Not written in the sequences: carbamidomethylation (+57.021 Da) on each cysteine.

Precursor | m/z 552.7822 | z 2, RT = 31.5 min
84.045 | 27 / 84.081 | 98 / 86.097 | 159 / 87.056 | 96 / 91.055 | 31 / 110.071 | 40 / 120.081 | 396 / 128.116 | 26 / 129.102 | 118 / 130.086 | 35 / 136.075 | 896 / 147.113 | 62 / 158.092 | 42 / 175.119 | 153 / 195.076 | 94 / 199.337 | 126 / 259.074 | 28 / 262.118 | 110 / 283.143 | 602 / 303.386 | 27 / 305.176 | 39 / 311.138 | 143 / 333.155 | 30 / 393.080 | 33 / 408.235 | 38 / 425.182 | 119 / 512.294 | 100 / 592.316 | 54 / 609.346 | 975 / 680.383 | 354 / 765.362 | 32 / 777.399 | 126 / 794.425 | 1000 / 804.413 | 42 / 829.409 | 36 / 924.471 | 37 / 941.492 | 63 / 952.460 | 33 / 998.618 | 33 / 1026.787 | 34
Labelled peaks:
86.10  Imm-L/I
87.06  Imm-N
110.07  Imm-H
120.08  Imm-F
136.08  Imm-Y
158.09  y1-NH3
175.12  y1
262.12  int. FN
283.14  a2
305.18  y5^2
311.14  b2
333.16  int. FNA
408.24  y3-NH3
425.18  b3
512.29  y4
592.32  y5-NH3
609.35  y5
680.38  y6
777.40  y7-NH3
794.43  y7
924.47  y8-NH3
941.49  y8
Peptide: YFNAPSHIR
Estimated probability: 0.99
Modifications: none
Theoretical neutral mass: 1103.5512 Da
Precursor mass error: -1.2 ppm
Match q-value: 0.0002
Protein match: 60S ribosomal protein L26-like protein (Q15ET4)
Observed mass: 1103.550 Da

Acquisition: This one is from Schistosoma mansoni. Recorded for this sample: material: esophageal fragment of adult worm; time: adult, 45 days after mouse infection. Digestion of the proteins employed trypsin. The peptides were measured on Q Exactive HF.